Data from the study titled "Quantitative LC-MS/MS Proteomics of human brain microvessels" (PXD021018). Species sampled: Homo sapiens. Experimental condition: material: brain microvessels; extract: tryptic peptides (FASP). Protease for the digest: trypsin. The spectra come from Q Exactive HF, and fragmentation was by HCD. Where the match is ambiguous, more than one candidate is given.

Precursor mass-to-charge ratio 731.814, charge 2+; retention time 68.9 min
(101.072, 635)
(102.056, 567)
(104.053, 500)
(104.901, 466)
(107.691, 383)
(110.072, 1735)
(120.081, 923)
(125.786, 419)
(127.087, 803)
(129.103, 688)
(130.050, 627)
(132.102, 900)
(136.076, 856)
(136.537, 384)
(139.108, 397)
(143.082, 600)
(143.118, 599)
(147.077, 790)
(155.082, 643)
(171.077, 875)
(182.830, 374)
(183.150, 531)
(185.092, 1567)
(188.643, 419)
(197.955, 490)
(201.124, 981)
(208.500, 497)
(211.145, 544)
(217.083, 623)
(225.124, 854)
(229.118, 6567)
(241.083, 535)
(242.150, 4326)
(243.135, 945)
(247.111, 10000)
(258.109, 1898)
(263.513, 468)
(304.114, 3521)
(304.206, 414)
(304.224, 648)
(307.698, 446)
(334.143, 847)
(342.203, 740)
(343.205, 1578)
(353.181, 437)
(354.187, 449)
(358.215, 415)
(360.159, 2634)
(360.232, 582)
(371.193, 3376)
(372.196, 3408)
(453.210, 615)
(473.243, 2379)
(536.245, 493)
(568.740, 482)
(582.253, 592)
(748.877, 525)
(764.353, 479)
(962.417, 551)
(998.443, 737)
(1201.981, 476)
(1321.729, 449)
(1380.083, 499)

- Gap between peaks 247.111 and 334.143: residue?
  That is a gap of 87.032, so it matches serine (S) (residue mass 87.032).

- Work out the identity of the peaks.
  247.111 (y2); 334.143 (y3); 217.083 (b2); 453.210 (b4); 582.253 (b5); 998.443 (b9); 764.353 (b7-H2O); 102.056 (a1); 104.053 (immonium M); 110.072 (immonium H)

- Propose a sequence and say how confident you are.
  ESVHESIDTMSPM
Posterior probability: 99%